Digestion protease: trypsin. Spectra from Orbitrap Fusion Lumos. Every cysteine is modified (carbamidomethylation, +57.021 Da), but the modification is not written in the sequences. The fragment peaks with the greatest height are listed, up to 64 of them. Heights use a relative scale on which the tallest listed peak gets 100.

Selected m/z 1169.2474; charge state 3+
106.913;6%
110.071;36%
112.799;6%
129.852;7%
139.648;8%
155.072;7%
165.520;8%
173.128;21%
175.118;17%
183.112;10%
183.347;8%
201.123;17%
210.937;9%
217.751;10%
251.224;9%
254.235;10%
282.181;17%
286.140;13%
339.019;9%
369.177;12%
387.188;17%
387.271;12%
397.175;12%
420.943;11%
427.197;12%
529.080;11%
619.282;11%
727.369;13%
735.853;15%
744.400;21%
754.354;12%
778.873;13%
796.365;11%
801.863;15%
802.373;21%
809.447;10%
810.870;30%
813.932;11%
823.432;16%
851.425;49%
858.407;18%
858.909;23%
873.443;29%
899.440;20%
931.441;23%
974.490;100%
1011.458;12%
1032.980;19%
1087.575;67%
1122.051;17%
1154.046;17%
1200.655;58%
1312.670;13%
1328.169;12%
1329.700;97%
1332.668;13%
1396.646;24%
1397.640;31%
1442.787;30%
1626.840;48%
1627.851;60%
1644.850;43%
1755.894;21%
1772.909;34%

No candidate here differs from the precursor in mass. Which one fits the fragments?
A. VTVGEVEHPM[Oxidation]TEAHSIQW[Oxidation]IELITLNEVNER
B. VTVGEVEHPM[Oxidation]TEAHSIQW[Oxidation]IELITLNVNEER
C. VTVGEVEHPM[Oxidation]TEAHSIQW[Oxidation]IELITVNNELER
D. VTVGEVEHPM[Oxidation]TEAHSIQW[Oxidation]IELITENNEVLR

D. Matched ions (b and y): 15 for A, 15 for B, 15 for C and 17 for D.

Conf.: fairly high
Fragment ions: Imm-H (110.071) | a(2) (173.128) | y(1) (175.118) | b(2)-H2O (183.112) | b(2) (201.123) | b(3)-H2O (282.181) | int VGE (286.140) | int TVGE (387.188) | y(3) (387.271) | y(6)-NH3 (727.369) | y(6) (744.400) | b(15)-H2O(2+) (801.863) | b(15)(2+) (810.870) | y(13)-H2O(2+) (813.932) | a(8) (823.432) | b(8) (851.425) | b(16)-H2O(2+) (858.407) | b(16)-H2O(2+) isotope (858.909) | y(7) (873.443) | b(17)(2+) (931.441) | y(8) (974.490) | y(9) (1087.575) | y(10) (1200.655) | y(11)-NH3 (1312.670) | y(22)(2+) (1328.169) | y(11) (1329.700) | b(13) (1396.646) | b(13) isotope (1397.640) | y(12) (1442.787) | y(13)-H2O (1626.840) | y(13)-H2O isotope (1627.851) | y(13) (1644.850) | y(14)-NH3 (1755.894) | y(14) (1772.909)